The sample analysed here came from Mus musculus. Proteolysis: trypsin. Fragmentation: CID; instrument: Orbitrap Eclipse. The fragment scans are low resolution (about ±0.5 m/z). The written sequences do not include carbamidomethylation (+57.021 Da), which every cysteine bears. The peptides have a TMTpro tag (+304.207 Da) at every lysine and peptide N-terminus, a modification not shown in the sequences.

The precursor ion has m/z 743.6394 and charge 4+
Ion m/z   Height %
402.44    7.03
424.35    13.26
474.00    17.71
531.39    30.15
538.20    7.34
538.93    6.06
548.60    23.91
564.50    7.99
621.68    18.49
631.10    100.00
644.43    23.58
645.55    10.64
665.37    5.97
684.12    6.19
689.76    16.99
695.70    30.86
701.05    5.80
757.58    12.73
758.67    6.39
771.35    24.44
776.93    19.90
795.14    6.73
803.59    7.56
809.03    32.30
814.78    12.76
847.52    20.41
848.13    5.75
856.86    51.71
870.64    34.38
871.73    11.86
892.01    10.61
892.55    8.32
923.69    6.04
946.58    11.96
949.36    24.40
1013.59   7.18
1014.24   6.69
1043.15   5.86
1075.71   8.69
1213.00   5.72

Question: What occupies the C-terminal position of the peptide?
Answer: The residue is arginine (R).

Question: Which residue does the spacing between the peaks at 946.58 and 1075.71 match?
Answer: That is a gap of 129.13, so it matches glutamate (E) (residue mass 129.04).

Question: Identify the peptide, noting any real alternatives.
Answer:
- CVGPEVENACANPAAGTVILLENLR, probability 99%

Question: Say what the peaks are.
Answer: y3 402.44, b5^2+ 424.35, b6^2+ 474.00, y4 531.39, b9^2+ 631.10, y5 644.43, y5 isotope 645.55, y13^2+ 684.12, y6 757.58, y6 isotope 758.67, y15^2+ 776.93, b12^2+ 803.59, b5 847.52, y16^2+ 856.86, y7 870.64, y7 isotope 871.73, y17^2+ 892.01, b6 946.58, y18^2+ 949.36, y19^2+ 1013.59, b7 1075.71

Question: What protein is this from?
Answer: Phosphoglycerate kinase 1 (Pgk1, P09411), residues 99 to 123.

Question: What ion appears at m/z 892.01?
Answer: The ion observed at m/z 892.01 is y17^2+. It represents the last 17 residues (ACANPAAGTVILLENLR), charge 2+.

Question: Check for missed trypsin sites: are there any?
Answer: No site was missed.